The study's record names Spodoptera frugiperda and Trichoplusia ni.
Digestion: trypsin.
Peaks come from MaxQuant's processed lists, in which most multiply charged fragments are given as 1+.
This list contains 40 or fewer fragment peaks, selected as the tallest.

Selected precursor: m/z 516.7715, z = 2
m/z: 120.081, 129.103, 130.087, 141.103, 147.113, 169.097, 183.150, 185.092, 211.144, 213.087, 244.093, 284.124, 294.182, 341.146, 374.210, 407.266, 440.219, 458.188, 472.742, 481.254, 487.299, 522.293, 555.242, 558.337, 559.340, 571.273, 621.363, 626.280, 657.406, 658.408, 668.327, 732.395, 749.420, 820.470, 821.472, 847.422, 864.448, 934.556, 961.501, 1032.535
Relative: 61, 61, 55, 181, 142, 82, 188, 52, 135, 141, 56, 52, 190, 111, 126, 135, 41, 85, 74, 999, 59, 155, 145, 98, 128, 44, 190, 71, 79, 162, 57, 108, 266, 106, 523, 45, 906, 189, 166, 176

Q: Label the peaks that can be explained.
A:
mz,ion
147.113,y1
294.182,y2
407.266,y3
522.293,y4
621.363,y5
749.420,y6
864.448,y7
961.501,y8
481.254,y8++
169.097,b2
284.124,b3
626.280,b6
129.103,y1-H2O
130.087,y1-NH3
732.395,y6-NH3
847.422,y7-NH3
472.742,y8-NH3++
141.103,a2
1032.535,p
185.092,int(PD-CO)
213.087,int(PD)
244.093,int(DQ)
341.146,int(PDQ)
458.188,int(DQVD)
555.242,int(PDQVD)
668.327,int(PDQVDI)
120.081,F immonium

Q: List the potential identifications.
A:
#1 APDQVDIFK (prob. 98%)

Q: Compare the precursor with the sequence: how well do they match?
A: Compared with the calculated m/z (516.7717), the error amounts to -0.3 ppm.

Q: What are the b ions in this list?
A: b2, b3 and b6.

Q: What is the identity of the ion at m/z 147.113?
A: m/z 147.113 is assigned as y1, that is, the last residue (K), charge 1+.

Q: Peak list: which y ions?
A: y1, y2, y3, y4, y5, y6, y7 and y8.